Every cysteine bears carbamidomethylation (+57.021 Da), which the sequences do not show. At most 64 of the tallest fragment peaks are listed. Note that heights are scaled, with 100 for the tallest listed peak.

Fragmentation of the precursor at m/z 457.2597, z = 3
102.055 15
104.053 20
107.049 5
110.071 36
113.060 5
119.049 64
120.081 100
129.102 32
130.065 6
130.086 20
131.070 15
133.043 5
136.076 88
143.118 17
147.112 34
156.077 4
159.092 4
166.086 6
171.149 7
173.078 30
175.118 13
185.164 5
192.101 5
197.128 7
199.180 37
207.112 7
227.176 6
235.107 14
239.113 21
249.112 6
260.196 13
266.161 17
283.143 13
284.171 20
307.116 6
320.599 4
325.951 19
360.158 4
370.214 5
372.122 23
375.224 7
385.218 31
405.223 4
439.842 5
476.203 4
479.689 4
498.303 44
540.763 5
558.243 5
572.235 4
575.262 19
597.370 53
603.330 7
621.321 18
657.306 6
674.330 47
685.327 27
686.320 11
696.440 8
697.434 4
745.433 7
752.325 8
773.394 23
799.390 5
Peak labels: 102.055 is Imm-E, 104.053 is Imm-M, 110.071 is Imm-H, 129.102 is y1-H2O+, 130.086 is y1-NH3+, 147.112 is y1+, 159.092 is Imm-W, 266.161 is y2-H2O+, 284.171 is y2+, 360.158 is internal MEV, 385.218 is y3+, 498.303 is y4+, 575.262 is b4+, 597.370 is y5+, 603.330 is b10-H2O++, 657.306 is b5-NH3+, 674.330 is b5+, 696.440 is y6+, 773.394 is b6+
Top hit: KWMEVVVITHK (prob. 99%)
Mods: none | Elemental formula: C64H104N16O15S | Calculated monoisotopic mass: 1368.7588 Da | Intensity explained: 40% | Backbone bonds with an ion: 7 of 10 | From protein: Transformation/transcription domain-associated protein (TRRAP, Q9Y4A5) | Location: 1473-1483 | Protein's organism: Homo sapiens

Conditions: Source species: Homo sapiens. Sample details: strain: K562; treatment: none (nuclear proteome); extract: nuclear extract, FASP digest; method: label-free, SAX fractionation; fraction: SAX pH 5. The digest was prepared with trypsin. The method of fragmentation was HCD.